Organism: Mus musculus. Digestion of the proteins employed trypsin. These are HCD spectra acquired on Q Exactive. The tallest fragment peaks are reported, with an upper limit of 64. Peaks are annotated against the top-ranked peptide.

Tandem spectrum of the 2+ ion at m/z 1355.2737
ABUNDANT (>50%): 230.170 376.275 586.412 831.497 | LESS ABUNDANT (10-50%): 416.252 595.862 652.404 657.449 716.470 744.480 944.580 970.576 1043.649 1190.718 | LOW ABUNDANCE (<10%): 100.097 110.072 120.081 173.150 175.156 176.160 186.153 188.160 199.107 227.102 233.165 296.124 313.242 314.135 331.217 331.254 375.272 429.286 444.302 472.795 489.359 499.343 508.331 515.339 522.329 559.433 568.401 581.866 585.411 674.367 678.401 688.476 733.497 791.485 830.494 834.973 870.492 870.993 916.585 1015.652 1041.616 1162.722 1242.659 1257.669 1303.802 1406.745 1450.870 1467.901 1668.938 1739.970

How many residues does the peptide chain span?
The peptide has 17 residues.

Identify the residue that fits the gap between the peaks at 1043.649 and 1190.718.
The two peaks differ by 147.069; this matches phenylalanine (F), residue mass 147.068.

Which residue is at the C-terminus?
Lysine (K).

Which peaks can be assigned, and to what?
120.081: F immonium
199.107: int(PE-CO)
227.102: int(PE)
230.170: intact tag
296.124: int(PES-H2O)
314.135: int(PES)
376.275: y1
489.359: y2
559.433: a1
568.401: y3-H2O
586.412: y3
657.449: y4
688.476: a2
716.470: b2
744.480: y5
831.497: b3
834.973: b9^2
870.492: b10^2
870.993: b10^2+i
916.585: a4
944.580: b4
970.576: y7
1015.652: a5
1041.616: y8
1043.649: b5
1162.722: a6
1190.718: b6
1242.659: y9-NH3
1303.802: b7
1406.745: y10
1450.870: b8
1668.938: b9
1739.970: b10

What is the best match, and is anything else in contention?
[TMT6plex]-K[TMT6plex]EDLVFIFW[Dioxidation]APESAPLK[TMT6plex]
Confidence in the match: 90%
Other possibilities: none

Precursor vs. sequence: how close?
Calculated m/z 1355.2772 implies an error of -2.6 ppm.

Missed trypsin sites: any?
1, after K1.

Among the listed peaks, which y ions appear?
y1, y2, y3, y4, y5, y7, y8 and y10.

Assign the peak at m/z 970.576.
m/z 970.576, ion y7, the last 7 residues (PESAPLK), charge 1+.